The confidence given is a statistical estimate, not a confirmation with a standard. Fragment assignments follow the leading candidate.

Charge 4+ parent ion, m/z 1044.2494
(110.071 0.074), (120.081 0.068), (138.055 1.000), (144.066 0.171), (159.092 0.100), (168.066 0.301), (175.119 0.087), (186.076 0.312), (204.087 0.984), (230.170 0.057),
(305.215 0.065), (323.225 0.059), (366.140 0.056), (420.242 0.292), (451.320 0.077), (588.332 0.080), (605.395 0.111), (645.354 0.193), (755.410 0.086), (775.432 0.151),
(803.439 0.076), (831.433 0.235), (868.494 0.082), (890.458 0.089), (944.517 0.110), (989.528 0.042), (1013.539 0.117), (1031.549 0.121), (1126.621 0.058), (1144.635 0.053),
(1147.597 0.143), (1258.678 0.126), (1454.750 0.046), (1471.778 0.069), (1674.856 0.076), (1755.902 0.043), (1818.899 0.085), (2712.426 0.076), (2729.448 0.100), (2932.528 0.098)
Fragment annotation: 175.119: y1 +R, 775.432: y7, 890.458: y8 +D, 989.528: y9 +V, 1147.597: y11 +GT, 1471.778: y14 +PIN, 420.242: b1 +[TMTpro]-D, 588.332: b3 +PA, 645.354: b4 +G, 831.433: b5 +W, 944.517: b6 +L, 1031.549: b7 +S, 1144.635: b8 +I, 1258.678: b9 +N, 1454.750: y14-NH3, 1013.539: b7-H2O, 1126.621: b8-H2O, 803.439: a5, 138.055: ox HexNAc fragment, 144.066: ox HexNAc fragment, 168.066: ox HexNAc-2H2O, 186.076: ox HexNAc-H2O, 204.087: ox HexNAc, 366.140: ox HexHexNAc, 2729.448: Y0, 2932.528: Y1, 159.092: imm W, 305.215: cleaved tag
Peptide: [TMTpro]-DPAGWLSINPINGTVDTTAVLDR, glycosylated (about 1445 Da of glycan, composition uncertain), fairly high, 90%

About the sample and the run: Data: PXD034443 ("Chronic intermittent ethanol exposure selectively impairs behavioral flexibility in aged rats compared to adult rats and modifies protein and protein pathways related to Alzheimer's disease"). Organism(s): Rattus norvegicus. Digested with trypsin. The spectra were recorded on Q Exactive HF.